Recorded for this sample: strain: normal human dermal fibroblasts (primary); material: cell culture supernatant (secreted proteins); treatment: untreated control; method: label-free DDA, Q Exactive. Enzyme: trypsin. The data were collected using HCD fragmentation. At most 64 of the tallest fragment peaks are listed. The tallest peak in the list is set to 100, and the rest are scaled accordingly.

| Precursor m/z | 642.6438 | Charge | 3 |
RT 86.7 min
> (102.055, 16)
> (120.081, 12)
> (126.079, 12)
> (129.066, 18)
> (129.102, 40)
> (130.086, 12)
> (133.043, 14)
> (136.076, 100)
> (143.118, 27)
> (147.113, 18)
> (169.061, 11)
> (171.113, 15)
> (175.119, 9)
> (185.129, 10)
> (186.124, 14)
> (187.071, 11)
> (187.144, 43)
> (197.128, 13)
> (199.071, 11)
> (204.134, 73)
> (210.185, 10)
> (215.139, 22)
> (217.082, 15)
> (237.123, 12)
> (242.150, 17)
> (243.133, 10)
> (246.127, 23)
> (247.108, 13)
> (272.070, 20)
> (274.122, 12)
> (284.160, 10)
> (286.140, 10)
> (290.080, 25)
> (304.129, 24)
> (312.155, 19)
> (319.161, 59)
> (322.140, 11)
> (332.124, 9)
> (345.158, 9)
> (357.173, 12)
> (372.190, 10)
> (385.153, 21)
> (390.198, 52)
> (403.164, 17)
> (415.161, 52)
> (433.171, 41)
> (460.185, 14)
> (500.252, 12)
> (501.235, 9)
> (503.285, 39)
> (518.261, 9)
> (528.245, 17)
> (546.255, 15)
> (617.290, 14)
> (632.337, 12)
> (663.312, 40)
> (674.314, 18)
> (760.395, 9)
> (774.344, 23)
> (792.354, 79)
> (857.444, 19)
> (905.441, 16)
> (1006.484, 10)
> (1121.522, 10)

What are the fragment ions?
147.113 is y1 +K, 204.134 is y2 +G, 319.161 is y3 +D, 390.198 is y4 +A, 503.285 is y5 +L, 663.312 is y6 +C(cam), 792.354 is y7 +E, 905.441 is y8 +I, 1006.484 is y9 +T, 1121.522 is y10 +D, 187.071 is b2 +EG, 129.102 is y1-H2O, 130.086 is y1-NH3, 186.124 is y2-H2O, 372.190 is y4-H2O, 774.344 is y7-H2O, 169.061 is b2-H2O, 332.124 is b3-H2O, 433.171 is b4-H2O, 546.255 is b5-H2O, 617.290 is b6-H2O, 674.314 is b7-H2O, 102.055 is a1, 322.140 is a3, 129.066 is int AG, 143.118 is int GL-CO, 171.113 is int GL, 185.129 is int LA, 187.144 is int TL-CO, 197.128 is int TL-H2O, 199.071 is int DT-H2O, 215.139 is int TL, 217.082 is int DT, 242.150 is int LAG, 243.133 is int IE, 246.127 is int C(cam)L-CO, 272.070 is int EC(cam)-H2O, 274.122 is int C(cam)L, 286.140 is int GLD, 290.080 is int EC(cam), 345.158 is int C(cam)LA, 385.153 is int IEC(cam)-H2O, 403.164 is int IEC(cam), 460.185 is int C(cam)LAD, 133.043 is imm. C(cam), 136.076 is imm. Y

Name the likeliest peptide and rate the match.
* EGYTLAGLDTIEC(cam)LADGK	high, 99%

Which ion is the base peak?
m/z 136.076 is imm. Y: the immonium ion of tyrosine.

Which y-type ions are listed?
y1, y2, y3, y4, y5, y6, y7, y8, y9 and y10.

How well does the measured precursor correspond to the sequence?
Calculated m/z 642.6435 implies an error of +0.4 ppm.

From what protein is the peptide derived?
Sushi, von Willebrand factor type A, EGF and pentraxin domain-containing protein 1 (SVEP1, Q4LDE5), residues 1991 to 2008.